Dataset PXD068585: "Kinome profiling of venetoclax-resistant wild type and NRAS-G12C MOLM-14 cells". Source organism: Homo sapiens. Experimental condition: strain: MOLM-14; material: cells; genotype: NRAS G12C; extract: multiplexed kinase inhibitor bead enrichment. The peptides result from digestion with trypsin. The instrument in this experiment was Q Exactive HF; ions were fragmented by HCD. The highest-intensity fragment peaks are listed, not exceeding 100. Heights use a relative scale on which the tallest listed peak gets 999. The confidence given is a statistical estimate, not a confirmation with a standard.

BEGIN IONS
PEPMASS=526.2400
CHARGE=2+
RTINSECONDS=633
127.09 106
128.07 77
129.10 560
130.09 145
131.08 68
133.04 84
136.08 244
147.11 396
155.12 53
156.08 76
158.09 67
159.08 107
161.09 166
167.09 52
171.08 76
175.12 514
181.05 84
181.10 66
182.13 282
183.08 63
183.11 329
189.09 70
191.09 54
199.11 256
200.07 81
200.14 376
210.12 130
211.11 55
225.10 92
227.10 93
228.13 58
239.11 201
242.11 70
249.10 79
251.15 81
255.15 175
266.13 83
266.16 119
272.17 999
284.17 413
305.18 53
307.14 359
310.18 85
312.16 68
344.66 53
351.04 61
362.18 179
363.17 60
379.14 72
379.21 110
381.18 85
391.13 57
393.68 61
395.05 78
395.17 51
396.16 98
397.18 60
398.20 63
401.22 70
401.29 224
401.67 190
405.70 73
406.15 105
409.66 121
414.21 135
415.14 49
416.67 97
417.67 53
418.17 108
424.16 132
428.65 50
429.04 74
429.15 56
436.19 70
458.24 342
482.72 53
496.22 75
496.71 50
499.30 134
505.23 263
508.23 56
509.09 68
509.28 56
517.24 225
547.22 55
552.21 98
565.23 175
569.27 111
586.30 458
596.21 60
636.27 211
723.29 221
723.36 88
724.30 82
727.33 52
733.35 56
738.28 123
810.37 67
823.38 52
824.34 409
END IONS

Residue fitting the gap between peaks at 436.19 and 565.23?
The observed gap, 129.04, agrees with the residue mass of glutamate (E), 129.04.

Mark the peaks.
147.11 = y1+ +K, 307.14 = y2+ +C(cam), 436.19 = y3+ +E, 565.23 = y4+ +E, 636.27 = y5+ +A, 824.34 = y7+ +TS, 228.13 = b2+ +QV, 129.10 = y1-H2O+, 130.09 = y1-NH3+, 418.17 = y3-H2O+, 547.22 = y4-H2O+, 210.12 = b2-H2O+, 211.11 = b2-NH3+, 312.16 = b3-NH3+, 398.20 = b4-H2O+, 727.33 = b7-H2O+, 200.14 = a2+, 517.24 = prec-H2O++, 133.04 = C(cam) immonium

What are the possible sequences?
QVTSAEEC(cam)K 0.99